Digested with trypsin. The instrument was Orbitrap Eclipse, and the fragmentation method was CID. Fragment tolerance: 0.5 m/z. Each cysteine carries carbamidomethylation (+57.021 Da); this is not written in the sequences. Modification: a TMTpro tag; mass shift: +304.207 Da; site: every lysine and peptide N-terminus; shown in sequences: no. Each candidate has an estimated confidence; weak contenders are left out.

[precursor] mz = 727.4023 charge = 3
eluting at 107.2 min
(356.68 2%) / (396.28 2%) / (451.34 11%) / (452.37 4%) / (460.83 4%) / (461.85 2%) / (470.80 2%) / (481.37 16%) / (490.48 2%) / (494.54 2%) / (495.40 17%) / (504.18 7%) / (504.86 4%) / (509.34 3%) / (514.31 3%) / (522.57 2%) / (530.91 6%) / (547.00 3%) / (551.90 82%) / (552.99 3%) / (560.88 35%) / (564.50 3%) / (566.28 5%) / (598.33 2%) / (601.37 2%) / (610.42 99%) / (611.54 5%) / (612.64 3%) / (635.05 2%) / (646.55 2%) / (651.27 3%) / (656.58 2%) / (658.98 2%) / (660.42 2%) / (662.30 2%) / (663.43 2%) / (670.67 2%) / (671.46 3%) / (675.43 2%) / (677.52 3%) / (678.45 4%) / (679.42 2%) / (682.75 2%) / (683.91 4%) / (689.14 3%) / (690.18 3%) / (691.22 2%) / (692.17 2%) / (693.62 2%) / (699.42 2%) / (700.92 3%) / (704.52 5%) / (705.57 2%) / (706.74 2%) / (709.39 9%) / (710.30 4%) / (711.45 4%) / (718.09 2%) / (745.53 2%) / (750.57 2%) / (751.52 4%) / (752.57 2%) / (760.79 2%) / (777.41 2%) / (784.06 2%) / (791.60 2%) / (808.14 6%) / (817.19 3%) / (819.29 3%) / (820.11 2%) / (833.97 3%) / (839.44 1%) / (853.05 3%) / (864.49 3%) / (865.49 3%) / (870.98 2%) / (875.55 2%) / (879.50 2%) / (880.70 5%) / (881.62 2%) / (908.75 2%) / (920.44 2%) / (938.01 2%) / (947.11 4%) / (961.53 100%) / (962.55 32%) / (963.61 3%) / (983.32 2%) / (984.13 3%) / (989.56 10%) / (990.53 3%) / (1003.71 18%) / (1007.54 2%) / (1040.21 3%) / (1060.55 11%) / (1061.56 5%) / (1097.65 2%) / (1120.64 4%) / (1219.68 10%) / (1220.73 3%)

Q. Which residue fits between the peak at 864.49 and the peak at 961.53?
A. Measured gap 97.04 versus residue mass 97.05: a match to proline (P).

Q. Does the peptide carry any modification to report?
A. Modifications to report: none.

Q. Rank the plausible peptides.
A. FPELESLVPNALDYIR [confident, 99%]

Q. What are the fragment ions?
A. {"y3": 451.34, "y4": 566.28, "y7": 864.49, "y8": 961.53, "y8²⁺": 481.37, "y9": 1060.55, "y9²⁺": 530.91, "b3": 678.45, "b5": 920.44, "b6": 1007.54, "b7": 1120.64, "b7²⁺": 560.88, "b8": 1219.68, "b8²⁺": 610.42, "b15²⁺": 1003.71, "b6-H2O": 989.56, "y8 13C": 962.55, "b6-H2O 13C": 990.53, "y9 13C": 1061.56, "b8 13C": 1220.73}